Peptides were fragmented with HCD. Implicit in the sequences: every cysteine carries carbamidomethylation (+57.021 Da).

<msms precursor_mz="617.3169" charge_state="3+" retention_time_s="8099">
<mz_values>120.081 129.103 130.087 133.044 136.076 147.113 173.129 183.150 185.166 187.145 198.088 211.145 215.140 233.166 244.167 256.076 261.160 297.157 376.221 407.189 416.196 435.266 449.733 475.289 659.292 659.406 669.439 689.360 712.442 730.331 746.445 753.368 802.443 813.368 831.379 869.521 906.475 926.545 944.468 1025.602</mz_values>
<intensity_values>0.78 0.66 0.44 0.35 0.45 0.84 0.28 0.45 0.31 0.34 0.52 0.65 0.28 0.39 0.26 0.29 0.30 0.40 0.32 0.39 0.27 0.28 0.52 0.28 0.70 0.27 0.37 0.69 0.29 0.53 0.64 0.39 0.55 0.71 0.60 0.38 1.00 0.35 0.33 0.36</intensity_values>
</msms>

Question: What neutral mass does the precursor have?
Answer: The neutral mass is 1848.929 Da, from (m/z − 1.00728) × 3.

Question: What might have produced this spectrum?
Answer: RADMGGAATICSAIVSAAK, very strong

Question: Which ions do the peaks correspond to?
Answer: 129.103 [y1-H2O], 130.087 [y1-NH3], 133.044 [imm(C(cam))], 147.113 [y1], 187.145 [internal TI-CO], 215.140 [internal TI], 376.221 [y4], 407.189 [b9-H2O 2+], 416.196 [b9 2+], 475.289 [y5], 659.292 [b7], 659.406 [y7], 730.331 [b8], 746.445 [y8], 813.368 [b9-H2O], 831.379 [b9], 906.475 [y9], 944.468 [b10]

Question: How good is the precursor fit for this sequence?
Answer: That is an error of +5.5 ppm, since the calculated m/z is 617.3135.

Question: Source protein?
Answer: Cytosol aminopeptidase (LAP3, P28838), residues 303 to 321.